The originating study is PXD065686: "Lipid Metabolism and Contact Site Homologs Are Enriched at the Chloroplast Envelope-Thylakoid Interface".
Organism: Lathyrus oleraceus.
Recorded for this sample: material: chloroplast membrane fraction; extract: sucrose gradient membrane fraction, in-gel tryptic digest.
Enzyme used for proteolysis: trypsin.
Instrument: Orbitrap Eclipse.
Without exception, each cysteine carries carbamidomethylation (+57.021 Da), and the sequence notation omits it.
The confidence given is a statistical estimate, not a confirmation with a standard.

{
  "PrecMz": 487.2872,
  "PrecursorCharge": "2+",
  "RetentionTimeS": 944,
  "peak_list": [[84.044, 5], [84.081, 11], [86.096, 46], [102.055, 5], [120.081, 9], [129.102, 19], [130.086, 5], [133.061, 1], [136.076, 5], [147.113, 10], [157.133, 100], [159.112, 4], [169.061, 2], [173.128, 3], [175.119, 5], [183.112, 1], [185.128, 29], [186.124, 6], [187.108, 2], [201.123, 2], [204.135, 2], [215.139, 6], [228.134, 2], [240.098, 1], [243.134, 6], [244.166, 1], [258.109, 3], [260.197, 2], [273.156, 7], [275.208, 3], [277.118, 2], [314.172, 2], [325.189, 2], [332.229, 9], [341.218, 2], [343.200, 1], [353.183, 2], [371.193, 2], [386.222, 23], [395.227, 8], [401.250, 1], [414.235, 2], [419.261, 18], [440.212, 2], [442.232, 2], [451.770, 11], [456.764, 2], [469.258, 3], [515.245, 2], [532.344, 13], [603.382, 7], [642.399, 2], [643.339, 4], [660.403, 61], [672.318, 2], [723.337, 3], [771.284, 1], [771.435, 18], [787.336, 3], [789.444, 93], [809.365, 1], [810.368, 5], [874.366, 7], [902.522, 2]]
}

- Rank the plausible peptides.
  ALEGALSGKK (prob. 0.99)

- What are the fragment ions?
  - y1, 147.113
- y2, 275.208
- y3, 332.229
- y4, 419.261
- y5, 532.344
- y6, 603.382
- y7, 660.403
- y8, 789.444
- y8 2+, 395.227
- y9, 902.522
- y9 2+, 451.770
- b2, 185.128
- b3, 314.172
- b4, 371.193
- b5, 442.232
- b9 2+, 414.235
- y1-H2O, 129.102
- y1-NH3, 130.086
- y4-H2O, 401.250
- y7-H2O, 642.399
- y8-H2O, 771.435
- y8-H2O 2+, 386.222
- b4-H2O, 353.183
- a2, 157.133
- a4, 343.200
- LS-CO internal, 173.128
- LS-H2O internal, 183.112
- GK internal, 186.124
- LS internal, 201.123
- LE-CO internal, 215.139
- EGA-H2O internal, 240.098
- LE internal, 243.134
- EGA internal, 258.109
- SGK internal, 273.156
- imm E-H2O, 84.044
- imm K-NH3, 84.081
- imm L/I, 86.096
- imm E, 102.055